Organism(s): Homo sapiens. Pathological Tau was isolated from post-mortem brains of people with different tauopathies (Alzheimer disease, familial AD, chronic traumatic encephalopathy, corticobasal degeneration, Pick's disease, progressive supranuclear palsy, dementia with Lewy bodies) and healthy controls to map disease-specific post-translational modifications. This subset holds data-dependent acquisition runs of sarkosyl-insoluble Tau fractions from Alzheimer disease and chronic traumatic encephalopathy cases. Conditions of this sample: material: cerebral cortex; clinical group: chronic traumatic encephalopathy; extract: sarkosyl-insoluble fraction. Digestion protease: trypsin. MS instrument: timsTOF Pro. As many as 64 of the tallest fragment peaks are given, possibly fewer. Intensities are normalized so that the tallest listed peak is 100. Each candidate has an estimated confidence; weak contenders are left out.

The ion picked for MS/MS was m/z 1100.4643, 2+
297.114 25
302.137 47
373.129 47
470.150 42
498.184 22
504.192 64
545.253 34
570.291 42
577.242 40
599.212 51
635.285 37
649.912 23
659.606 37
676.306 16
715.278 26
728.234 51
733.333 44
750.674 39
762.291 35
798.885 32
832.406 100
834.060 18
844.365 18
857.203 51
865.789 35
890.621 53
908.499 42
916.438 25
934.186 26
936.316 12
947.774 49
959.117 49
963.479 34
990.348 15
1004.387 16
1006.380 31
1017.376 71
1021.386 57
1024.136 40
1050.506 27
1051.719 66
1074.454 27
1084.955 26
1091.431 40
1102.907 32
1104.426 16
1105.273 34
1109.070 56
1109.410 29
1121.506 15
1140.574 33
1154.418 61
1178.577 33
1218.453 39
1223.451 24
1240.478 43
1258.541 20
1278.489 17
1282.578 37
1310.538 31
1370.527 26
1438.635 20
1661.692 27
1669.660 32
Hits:
- VSDVTSSGVQSFDEEEGEANN - probable, 90%
Elemental formula: C88H134N24O42
Monoisotopic mass: 2198.9087 Da
Precursor error: +2.4 ppm
Share of listed intensity explained: 14%
Protein match: Protein FAM131B (FAM131B, Q86XD5)
Marked peaks:
b(3): 302.137
b(7): 676.306
b(8): 733.333
y(7): 762.291
b(9): 832.406
y(11)-NH3: 1223.451
y(11): 1240.478
b(14): 1438.635